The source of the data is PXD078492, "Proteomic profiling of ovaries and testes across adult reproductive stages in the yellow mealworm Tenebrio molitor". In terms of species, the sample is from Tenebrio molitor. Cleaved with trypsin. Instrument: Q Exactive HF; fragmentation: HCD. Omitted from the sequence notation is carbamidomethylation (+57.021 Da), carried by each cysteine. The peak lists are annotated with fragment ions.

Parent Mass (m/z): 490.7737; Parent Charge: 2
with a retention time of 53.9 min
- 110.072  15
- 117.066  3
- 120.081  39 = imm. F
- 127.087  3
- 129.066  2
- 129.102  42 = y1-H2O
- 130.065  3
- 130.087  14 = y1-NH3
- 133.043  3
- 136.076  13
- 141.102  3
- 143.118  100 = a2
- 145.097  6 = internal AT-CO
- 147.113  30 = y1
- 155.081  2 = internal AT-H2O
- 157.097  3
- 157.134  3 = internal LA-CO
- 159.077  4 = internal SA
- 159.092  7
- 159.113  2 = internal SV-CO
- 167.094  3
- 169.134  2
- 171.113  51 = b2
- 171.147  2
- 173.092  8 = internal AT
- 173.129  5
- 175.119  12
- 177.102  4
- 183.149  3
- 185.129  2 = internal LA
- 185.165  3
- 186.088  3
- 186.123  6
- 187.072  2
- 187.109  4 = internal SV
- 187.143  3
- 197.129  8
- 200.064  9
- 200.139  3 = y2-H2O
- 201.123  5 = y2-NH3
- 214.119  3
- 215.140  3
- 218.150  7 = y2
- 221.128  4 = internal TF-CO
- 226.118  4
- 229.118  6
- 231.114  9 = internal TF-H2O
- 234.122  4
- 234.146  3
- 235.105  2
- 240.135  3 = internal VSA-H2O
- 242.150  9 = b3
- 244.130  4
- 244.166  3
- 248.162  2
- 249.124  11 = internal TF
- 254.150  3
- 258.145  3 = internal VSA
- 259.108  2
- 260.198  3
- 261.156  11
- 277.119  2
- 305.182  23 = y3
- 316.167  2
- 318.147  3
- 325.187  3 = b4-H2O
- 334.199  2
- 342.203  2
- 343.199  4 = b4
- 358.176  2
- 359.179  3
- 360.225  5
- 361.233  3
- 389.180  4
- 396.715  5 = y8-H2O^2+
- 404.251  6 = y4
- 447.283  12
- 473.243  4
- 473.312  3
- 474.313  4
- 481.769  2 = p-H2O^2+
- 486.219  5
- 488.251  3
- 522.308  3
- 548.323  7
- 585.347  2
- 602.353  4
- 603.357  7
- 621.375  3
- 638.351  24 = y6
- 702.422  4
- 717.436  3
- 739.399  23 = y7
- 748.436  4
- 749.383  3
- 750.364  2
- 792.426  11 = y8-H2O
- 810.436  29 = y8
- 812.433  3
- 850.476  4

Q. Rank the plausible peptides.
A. GLATFSVSAK
Confidence: confident

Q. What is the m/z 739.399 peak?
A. Identity of m/z 739.399: y7 - the last 7 residues (TFSVSAK), charge 1+.